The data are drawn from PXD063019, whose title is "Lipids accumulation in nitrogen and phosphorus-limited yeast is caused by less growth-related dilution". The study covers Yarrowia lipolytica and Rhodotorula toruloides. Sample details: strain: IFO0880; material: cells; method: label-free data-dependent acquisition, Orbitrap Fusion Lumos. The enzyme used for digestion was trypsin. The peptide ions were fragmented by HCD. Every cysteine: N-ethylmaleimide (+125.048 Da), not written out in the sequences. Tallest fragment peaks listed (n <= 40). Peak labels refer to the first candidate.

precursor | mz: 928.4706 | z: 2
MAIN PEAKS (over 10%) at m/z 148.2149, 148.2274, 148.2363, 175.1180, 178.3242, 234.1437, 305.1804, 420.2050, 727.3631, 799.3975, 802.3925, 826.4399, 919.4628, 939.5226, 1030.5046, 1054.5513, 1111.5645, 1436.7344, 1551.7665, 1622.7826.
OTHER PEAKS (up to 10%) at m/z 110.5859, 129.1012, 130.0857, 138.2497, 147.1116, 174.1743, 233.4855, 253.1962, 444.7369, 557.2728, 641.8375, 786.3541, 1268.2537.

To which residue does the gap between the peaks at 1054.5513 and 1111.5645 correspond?
A gap of 57.0132 fits glycine (G), residue mass 57.0215.

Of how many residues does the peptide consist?
18 residues.

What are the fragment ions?
y1 +K = 147.11 | y2 +S = 234.14 | y3 +A = 305.18 | y4 +D = 420.21 | y8 = 802.39 | y10 +ID = 1030.50 | b5 = 557.27 | b7 +GL = 727.36 | b8 +V = 826.44 | b9 +I = 939.52 | b10 +D = 1054.55 | b11 +G = 1111.56 | b14 +PLD = 1436.73 | b15 +D = 1551.77 | b16 +A = 1622.78 | y1-H2O = 129.10 | y1-NH3 = 130.09 | y13-NH3 2+ = 641.84 | parent-H2O 2+ = 919.46

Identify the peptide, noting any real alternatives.
RAAEEGLVIDGPLDDASK
Certainty: 99%
Not ruled out: none found

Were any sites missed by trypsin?
1, located after R1.

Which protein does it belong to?
tRNA-dihydrouridine(16/17) synthase [NAD(P)(+)] (FGENESH: predicted gene_8.13, A0A0K3CI51, Rhodotorula toruloides), residues 475 to 492.